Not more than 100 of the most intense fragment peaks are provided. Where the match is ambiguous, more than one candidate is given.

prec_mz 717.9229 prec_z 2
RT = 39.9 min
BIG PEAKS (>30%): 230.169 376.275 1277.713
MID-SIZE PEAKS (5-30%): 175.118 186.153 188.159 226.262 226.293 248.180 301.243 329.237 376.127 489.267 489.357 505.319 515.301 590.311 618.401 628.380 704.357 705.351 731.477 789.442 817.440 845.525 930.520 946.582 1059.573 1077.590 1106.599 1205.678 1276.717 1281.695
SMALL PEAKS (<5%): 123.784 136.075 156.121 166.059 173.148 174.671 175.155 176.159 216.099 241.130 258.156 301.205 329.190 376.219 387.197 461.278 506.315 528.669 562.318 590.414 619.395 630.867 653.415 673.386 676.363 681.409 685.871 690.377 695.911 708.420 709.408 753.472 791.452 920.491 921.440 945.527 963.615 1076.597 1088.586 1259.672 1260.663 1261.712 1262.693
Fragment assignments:
  376.275 y1
  505.319 y2
  618.401 y3
  731.477 y4
  845.525 y5
  946.582 y6
  1106.599 y7
  329.237 b1
  489.267 b2
  590.311 b3
  704.357 b4
  817.440 b5
  930.520 b6
  1059.573 b7
  1088.586 y7-H2O
  301.243 a1
  461.278 a2
  562.318 a3
  676.363 a4
  789.442 a5
  709.408 p-NH3²⁺
  376.127 int. C(cam)TN
  230.169 cleaved tag
Candidates, best first: {"(tmt)-VC(cam)TNIIEK(tmt)": "99%"}
Chemical formula: C57[13C]8H113N13[15N]2O18S | Calculated mass: 1433.8318 Da | Bond coverage: 7 of 7 | Species: Homo sapiens | Order not fixed by the main ion series: none

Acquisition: Sample origin: Homo sapiens. Experimental condition: strain: SaOS-2; material: osteosarcoma cells; tmt mix: MST4 overexpression and empty vector control, three replicates each. The enzyme used for digestion was trypsin. Recorded with HCD fragmentation (instrument: Orbitrap Fusion).